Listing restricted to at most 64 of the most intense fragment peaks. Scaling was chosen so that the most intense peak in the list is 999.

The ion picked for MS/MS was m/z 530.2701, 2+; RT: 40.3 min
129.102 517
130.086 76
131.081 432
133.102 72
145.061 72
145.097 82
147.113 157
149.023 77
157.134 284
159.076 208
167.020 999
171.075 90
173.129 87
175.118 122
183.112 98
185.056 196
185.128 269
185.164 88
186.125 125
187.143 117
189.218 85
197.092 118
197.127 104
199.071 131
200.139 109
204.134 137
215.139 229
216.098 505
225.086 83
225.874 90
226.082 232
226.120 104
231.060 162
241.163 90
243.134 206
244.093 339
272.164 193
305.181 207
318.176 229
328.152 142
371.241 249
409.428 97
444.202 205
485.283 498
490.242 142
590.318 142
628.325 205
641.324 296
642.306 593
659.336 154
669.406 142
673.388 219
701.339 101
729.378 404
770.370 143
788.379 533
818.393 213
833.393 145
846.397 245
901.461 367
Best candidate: SALEQPETGK (0.99)
Formula: C44H74N12O18; Intensity explained: 34%; Backbone bonds with an ion: 6 of 9; From protein: Zinc finger CCCH domain-containing protein 4 (ZC3H4, Q9UPT8); Position in protein: 1194-1203
Fragment ions: 642.31 (y(6)-NH3), 788.38 (y(7)), 129.10 (y(1)-H2O), 131.08 (a(2)), 901.46 (y(8)), 641.32 (y(6)-H2O), 159.08 (b(2)), 305.18 (y(3)), 272.16 (b(3)), 147.11 (y(1)), 659.34 (y(6)), 770.37 (y(7)-H2O), 328.15 (internal PET), 204.13 (y(2)), 186.13 (y(2)-H2O), 130.09 (y(1)-NH3)

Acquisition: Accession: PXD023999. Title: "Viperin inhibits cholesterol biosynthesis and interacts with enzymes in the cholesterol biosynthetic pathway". The sample analysed here came from Homo sapiens. Sample conditions: strain: HEK293T; material: cells; genotype: 3x-FLAG-viperin overexpression; treatment: anti-FLAG pull-down; extract: anti-FLAG immunoprecipitation. The proteins had been digested by trypsin. Acquisition details: instrument Orbitrap Fusion, fragmentation HCD.